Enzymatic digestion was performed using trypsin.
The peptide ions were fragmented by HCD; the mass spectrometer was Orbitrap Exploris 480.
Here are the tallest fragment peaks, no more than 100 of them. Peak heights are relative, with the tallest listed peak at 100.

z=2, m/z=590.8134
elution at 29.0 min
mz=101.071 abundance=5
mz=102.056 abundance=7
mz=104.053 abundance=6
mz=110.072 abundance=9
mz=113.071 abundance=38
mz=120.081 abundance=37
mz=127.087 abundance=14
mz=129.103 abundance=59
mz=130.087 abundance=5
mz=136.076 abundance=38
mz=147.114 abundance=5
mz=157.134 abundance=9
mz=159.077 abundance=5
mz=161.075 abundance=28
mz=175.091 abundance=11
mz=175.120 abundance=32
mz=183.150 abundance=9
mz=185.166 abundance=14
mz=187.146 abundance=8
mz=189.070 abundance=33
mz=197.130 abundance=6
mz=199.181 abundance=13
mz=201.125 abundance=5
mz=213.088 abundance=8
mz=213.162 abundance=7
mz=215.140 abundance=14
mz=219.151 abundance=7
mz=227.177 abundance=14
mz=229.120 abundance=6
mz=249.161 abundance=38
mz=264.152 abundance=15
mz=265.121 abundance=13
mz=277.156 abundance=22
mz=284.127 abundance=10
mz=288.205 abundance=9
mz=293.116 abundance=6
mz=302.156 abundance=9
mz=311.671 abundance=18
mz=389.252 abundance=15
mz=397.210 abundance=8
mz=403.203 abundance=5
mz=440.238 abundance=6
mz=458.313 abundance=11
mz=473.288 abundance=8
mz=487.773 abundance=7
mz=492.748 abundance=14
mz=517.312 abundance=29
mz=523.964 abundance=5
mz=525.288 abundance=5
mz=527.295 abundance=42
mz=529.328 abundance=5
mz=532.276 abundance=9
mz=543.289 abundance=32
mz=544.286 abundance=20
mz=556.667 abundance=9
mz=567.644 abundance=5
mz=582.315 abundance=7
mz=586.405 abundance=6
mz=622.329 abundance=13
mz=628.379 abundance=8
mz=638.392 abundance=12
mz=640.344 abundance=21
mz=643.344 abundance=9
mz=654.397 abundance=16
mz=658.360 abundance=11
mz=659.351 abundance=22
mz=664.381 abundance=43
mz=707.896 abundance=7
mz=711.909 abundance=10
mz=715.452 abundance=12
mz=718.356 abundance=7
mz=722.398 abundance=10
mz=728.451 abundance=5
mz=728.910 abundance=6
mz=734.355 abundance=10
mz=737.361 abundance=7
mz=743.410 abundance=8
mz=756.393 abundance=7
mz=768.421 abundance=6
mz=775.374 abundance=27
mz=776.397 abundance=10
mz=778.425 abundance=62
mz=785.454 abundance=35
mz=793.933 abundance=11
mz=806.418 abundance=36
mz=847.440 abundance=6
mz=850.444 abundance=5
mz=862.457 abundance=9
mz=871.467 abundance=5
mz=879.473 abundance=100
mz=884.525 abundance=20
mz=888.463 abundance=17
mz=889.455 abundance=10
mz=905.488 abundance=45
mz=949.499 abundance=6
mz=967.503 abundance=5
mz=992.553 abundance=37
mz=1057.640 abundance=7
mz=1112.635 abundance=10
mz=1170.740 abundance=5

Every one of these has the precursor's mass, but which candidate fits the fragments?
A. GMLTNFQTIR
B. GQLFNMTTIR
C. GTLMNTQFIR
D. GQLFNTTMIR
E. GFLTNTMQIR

Candidate A. Matched b and y ion counts: 12 for A, 3 for B, 6 for C, 2 for D and 2 for E.

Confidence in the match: secure
Peak annotations: 879.473 -> y7, 778.425 -> y6, 664.381 -> y5, 120.081 -> imm F, 992.553 -> y8, 189.070 -> b2, 175.120 -> y1, 517.312 -> y4, 161.075 -> a2, 389.252 -> y3, 302.156 -> b3, 288.205 -> y2, 487.773 -> y8-H2O++, 440.238 -> y7++, 104.053 -> imm M, 403.203 -> b4, 101.071 -> imm Q